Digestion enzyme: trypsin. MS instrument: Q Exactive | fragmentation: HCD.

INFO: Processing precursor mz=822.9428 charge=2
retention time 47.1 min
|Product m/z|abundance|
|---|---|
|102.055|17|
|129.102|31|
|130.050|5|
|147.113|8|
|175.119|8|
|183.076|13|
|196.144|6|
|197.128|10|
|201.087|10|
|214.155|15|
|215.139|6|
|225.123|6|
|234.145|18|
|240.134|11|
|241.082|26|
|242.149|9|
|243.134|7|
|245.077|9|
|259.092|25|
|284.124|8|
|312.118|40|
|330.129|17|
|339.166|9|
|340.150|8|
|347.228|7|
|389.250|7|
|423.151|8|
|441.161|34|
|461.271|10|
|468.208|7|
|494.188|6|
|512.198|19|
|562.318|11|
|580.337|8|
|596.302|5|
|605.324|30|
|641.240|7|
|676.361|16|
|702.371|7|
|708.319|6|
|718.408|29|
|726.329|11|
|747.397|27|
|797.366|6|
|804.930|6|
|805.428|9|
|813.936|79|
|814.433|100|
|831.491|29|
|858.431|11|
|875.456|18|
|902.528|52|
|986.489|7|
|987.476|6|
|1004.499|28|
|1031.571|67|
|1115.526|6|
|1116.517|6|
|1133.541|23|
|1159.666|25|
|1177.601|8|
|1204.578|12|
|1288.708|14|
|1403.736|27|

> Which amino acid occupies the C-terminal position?
The residue is arginine (R).

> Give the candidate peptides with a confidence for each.
QLDEKEALISQ[+0.9840]LTR
Match probability: 0.98
Lower-ranked matches: none close

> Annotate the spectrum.
102.055 (immonium E) | 175.119 (y1) | 183.076 (internal-EA-H2O) | 197.128 (internal-LT-H2O) | 201.087 (internal-EA) | 214.155 (a2) | 215.139 (internal-LT) | 225.123 (b2-NH3) | 242.149 (b2) | 243.134 (internal-Q[+0.9840]L) | 245.077 (internal-DE) | 339.166 (b3-H2O) | 340.150 (b3-NH3) | 389.250 (y3) | 468.208 (b4-H2O) | 580.337 (y10²⁺) | 596.302 (b5-H2O) | 605.324 (y5) | 676.361 (b12-H2O²⁺) | 702.371 (y12²⁺) | 718.408 (y6) | 726.329 (b6-NH3) | 797.366 (b7-NH3) | 813.936 (p-H2O²⁺) | 814.433 (p-NH3²⁺) | 831.491 (y7) | 902.528 (y8) | 1031.571 (y9) | 1159.666 (y10) | 1288.708 (y11) | 1403.736 (y12)